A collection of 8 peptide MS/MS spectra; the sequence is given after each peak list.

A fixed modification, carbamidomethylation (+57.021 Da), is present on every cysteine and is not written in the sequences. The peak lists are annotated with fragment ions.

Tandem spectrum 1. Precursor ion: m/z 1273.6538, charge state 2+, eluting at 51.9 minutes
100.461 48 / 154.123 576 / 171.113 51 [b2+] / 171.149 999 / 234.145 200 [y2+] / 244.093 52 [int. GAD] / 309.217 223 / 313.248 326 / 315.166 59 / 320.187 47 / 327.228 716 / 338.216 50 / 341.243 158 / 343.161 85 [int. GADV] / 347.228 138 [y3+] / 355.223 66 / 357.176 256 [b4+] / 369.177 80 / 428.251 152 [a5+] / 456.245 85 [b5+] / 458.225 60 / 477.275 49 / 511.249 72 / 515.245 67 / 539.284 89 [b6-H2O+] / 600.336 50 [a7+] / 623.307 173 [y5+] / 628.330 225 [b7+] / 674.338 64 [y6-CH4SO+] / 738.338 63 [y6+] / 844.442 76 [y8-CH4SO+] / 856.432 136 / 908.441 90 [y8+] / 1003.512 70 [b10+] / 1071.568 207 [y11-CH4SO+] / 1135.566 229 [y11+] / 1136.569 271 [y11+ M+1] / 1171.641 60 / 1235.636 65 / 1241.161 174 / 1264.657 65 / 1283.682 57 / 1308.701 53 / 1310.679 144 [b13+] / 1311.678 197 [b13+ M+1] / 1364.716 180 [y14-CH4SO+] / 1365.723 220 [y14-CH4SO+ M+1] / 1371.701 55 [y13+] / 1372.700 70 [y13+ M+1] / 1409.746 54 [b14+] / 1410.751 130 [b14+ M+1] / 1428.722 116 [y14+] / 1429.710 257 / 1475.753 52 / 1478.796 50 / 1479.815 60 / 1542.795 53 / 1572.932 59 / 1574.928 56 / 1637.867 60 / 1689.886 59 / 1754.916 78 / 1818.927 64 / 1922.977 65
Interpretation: LGADVTAVEFLGHVGGIGIDM[Oxidation]EISK via the M+2 peak
Confidence: very high, 99%

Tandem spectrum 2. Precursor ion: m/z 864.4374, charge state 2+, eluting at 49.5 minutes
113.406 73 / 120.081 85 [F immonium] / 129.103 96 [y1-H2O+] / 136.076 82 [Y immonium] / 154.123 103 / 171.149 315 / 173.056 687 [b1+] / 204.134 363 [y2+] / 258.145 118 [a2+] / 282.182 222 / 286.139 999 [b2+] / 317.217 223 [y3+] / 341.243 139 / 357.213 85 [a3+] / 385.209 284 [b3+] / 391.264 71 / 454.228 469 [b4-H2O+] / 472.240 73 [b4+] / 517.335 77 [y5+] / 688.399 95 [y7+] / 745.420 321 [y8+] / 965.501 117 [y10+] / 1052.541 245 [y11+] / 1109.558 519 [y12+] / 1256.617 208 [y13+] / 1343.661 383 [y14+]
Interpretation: [Carbamyl]-EIVSFGSGYGGNSLLGK
Confidence: high, 90%

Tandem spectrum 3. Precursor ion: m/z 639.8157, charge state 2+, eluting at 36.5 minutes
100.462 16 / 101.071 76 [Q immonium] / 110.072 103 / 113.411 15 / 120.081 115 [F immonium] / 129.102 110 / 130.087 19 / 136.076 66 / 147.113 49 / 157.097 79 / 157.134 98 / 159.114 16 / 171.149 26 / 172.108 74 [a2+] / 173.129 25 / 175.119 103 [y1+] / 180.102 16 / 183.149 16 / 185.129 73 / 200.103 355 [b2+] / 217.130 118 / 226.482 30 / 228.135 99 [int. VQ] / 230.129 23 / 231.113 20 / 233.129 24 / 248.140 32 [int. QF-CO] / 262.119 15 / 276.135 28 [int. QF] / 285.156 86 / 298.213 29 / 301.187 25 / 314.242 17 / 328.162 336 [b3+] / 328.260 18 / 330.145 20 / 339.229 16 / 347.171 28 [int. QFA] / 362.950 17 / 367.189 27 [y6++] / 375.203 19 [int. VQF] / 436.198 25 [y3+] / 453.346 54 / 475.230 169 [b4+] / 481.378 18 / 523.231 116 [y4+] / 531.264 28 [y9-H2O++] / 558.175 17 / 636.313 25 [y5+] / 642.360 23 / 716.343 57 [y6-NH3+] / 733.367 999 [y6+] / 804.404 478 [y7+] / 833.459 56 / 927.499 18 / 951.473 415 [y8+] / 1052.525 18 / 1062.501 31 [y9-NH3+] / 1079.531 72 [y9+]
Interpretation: [Carbamyl]-GVQFAPLSTCR
Confidence: high, 90%

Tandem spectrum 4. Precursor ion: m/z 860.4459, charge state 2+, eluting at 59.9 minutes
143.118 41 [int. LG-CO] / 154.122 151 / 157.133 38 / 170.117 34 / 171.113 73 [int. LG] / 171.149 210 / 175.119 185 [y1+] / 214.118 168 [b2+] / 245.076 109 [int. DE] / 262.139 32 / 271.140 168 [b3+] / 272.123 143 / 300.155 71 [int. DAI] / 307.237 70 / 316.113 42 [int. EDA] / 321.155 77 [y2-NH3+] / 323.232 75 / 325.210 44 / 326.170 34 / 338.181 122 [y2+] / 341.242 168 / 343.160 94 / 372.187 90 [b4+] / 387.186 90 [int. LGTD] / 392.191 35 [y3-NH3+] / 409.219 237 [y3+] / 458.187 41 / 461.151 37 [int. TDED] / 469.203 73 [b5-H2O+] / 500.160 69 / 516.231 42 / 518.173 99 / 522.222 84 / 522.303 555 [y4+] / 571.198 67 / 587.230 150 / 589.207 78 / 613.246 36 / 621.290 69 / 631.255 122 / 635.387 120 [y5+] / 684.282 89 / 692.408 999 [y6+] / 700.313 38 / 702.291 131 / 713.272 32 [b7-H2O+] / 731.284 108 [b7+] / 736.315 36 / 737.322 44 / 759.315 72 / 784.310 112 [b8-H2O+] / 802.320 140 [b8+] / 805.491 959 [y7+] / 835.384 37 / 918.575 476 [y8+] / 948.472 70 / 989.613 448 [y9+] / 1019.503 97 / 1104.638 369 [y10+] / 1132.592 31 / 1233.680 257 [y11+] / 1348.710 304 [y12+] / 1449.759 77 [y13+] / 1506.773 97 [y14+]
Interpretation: [Carbamyl]-GLGTDEDAIIGILAYR
Confidence: high, 85%
Other possibilities: none of these, very low, 15%

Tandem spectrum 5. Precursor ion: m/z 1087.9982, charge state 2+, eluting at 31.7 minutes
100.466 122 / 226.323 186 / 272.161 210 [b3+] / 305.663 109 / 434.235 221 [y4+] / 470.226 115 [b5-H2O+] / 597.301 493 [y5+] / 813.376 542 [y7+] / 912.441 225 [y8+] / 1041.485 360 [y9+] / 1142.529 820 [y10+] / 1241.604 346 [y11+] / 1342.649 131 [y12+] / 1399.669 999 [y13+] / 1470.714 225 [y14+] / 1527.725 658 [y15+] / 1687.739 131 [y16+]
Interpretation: GLTESCGAGTVTEVTDYTTGR
Confidence: very high, 99%

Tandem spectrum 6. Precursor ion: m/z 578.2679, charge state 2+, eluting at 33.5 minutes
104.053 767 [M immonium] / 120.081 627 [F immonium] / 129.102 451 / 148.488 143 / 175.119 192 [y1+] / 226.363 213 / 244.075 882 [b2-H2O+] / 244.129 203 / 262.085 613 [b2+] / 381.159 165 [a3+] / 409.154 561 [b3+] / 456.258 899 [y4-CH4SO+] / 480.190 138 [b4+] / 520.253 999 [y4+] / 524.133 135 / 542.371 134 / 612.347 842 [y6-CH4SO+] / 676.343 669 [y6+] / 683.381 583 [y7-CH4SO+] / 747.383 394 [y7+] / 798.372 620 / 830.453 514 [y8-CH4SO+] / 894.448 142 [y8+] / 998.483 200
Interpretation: [Carbamyl]-SMFAGVPTM[Oxidation]R
Confidence: high, 90%

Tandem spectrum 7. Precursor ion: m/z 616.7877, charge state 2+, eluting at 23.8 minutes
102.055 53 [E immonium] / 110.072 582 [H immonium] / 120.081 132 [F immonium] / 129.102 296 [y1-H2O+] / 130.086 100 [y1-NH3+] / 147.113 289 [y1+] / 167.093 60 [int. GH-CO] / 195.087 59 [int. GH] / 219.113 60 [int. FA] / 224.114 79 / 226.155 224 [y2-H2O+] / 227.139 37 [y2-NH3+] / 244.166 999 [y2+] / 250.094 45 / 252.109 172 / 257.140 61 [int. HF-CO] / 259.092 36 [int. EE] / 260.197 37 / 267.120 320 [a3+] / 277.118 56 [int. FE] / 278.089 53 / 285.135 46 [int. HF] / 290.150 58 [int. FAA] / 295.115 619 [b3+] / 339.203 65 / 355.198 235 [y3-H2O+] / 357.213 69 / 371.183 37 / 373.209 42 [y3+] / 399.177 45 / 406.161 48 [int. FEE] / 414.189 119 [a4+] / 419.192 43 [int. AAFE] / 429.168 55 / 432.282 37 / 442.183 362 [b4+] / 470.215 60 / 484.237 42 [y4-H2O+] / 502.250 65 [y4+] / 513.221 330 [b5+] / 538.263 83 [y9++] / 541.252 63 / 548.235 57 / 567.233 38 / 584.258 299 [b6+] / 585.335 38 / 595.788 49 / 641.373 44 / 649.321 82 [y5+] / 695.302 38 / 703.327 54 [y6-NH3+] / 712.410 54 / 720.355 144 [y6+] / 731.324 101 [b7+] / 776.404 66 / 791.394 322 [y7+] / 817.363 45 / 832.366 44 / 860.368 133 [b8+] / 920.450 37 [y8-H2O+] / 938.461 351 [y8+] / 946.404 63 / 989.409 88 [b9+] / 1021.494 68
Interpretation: [Carbamyl]-GGHFAAFEEPK
Confidence: high, 90%

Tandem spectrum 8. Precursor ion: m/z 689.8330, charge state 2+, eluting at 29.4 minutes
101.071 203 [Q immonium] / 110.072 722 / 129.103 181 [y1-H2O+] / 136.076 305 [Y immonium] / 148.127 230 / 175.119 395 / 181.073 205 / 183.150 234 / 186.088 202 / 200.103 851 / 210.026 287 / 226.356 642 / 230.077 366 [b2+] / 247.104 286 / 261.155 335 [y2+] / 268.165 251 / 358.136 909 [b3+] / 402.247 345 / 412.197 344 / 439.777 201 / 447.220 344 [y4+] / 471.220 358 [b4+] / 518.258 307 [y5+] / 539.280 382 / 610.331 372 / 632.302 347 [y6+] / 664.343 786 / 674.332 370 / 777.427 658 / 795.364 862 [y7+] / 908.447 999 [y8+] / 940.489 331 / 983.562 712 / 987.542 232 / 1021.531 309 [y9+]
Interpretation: [Carbamyl]-DAQILYNAGENK
Confidence: high, 85%
Other possibilities: none of these, very low, 15%

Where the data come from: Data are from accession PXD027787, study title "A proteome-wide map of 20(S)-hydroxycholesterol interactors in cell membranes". Sample origin: Mus musculus. Recorded for this sample: strain: NIH3T3; material: cell lysate; extract: biotinylated 20(S)-hydroxycholesterol probe pulldown. Peptides were generated by digestion with trypsin. Tandem mass spectra were obtained by HCD.